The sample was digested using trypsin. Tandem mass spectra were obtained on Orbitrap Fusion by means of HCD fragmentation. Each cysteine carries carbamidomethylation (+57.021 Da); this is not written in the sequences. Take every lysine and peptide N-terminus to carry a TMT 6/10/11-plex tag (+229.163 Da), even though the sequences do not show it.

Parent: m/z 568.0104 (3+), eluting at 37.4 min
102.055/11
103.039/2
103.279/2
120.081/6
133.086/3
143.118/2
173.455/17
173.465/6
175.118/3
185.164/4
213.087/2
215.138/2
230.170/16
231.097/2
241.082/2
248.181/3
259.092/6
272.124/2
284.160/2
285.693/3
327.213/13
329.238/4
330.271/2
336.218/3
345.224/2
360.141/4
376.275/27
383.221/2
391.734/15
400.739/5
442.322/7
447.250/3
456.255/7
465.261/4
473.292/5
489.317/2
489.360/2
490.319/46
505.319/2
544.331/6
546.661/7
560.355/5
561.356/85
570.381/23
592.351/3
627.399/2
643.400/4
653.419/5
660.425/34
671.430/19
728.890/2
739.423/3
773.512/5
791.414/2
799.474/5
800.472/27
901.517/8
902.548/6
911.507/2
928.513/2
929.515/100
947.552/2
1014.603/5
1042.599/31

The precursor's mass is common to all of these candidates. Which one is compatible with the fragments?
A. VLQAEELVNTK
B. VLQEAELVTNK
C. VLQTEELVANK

The answer is C. Count of matched b and y ions: 4 for A, 5 for B and 13 for C.

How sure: 0.99
Fragment assignments: Imm-E (102.055), int TE-H2O (213.087), intact tag (230.170), int TE (231.097), int EE-H2O (241.082), int EE (259.092), b(1) (329.238), int TEE (360.141), y(1) (376.275), b(2) (442.322), y(2)-NH3 (473.292), y(2) (490.319), y(3)-NH3 (544.331), y(3) (561.356), b(3) (570.381), y(4)-NH3 (643.400), b(4)-H2O (653.419), y(4) (660.425), b(4) (671.430), y(5) (773.512), b(5) (800.472), a(6) (901.517), y(6) (902.548), b(6)-H2O (911.507), b(6) (929.515), a(7) (1014.603), b(7) (1042.599)